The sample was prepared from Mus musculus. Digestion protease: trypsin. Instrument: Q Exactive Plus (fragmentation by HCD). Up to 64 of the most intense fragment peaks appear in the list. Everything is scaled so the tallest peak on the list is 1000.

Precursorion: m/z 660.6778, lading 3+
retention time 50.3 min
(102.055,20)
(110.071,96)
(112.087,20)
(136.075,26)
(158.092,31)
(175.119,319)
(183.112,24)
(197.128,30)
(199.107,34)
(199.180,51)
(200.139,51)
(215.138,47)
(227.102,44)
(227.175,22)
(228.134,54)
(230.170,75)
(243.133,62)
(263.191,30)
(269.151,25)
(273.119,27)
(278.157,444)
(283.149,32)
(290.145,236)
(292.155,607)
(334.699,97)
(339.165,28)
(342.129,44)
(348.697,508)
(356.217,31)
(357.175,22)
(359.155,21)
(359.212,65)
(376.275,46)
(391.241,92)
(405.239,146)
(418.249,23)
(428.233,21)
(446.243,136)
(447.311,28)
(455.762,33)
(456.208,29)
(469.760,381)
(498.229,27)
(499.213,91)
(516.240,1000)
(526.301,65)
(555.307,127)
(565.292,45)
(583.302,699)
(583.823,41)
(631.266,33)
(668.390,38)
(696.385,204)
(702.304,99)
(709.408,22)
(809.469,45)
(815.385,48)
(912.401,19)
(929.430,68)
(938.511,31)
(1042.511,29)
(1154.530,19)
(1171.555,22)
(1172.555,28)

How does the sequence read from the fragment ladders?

The neutral mass is 1979.012 Da for the 3+ precursor at m/z 660.6778.

The y-ion series, read from the C-terminus, with a start of 19.018 (water plus a proton):
y1 175.119: +156.101 = R
y2 290.145: +115.026 = D
y4 516.240: +226.095 = a gap that fits E + P (order open)
y5 631.266: +115.026 = D
y6 702.304: +71.038 = A
y7 815.385: +113.081 = L/I
y8 929.430: +114.045 = N
y9 1042.511: +113.081 = L/I
y10 1171.555: +129.044 = E
From the end of the y ladder to the whole peptide (MH+): 808.46 = residues not identified by this step

b series read N-terminus first; origin at a proton (1.007):
b1 359.212: +358.205 = E with the terminal +229.16
b2 446.243: +87.031 = S
b3 583.302: +137.059 = H
b4 696.385: +113.083 = L/I
b5 809.469: +113.084 = L/I
b6 938.511: +129.042 = E

These singly charged ions give only part of the sequence: (tmt)-ESHLLELNLAD<gap 226.095>DR. Mass does not tell L from I, so L stands for either.

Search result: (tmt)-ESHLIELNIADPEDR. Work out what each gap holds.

PE accounts for the 226.095 gap (calc. 226.095).
Total: 1979.016 Da calculated, 1979.012 Da from the precursor.

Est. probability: 99%
Peaks accounted for: Imm-E (102.055) | Imm-H (110.071) | Imm-R-NH3 (112.087) | y1-NH3 (158.092) | y1 (175.119) | int. PE-CO (199.107) | int. LI-CO (199.180) | int. LN-CO (200.139) | int. IE-CO (215.138) | int. PE (227.102) | int. LI (227.175) | int. LN (228.134) | whole tag (230.170) | int. IE (243.133) | y2-NH3 (273.119) | b3-H2O²⁺ (283.149) | y2 (290.145) | b3²⁺ (292.155) | int. ELN-H2O (339.165) | int. DPE (342.129) | b4²⁺ (348.697) | int. LIE (356.217) | int. ELN (357.175) | b1 (359.212) | b5²⁺ (405.239) | a2 (418.249) | b2-H2O (428.233) | b2 (446.243) | y8-H2O²⁺ (456.208) | b6²⁺ (469.760) | y4-H2O (498.229) | y4-NH3 (499.213) | y4 (516.240) | b7²⁺ (526.301) | a3 (555.307) | b3-H2O (565.292) | b3 (583.302) | y5 (631.266) | a4 (668.390) | b4 (696.385) | y6 (702.304) | b5 (809.469) | y7 (815.385) | y8-NH3 (912.401) | y8 (929.430) | b6 (938.511) | y9 (1042.511) | y10-NH3 (1154.530) | y10 (1171.555) | y10 iso1 (1172.555)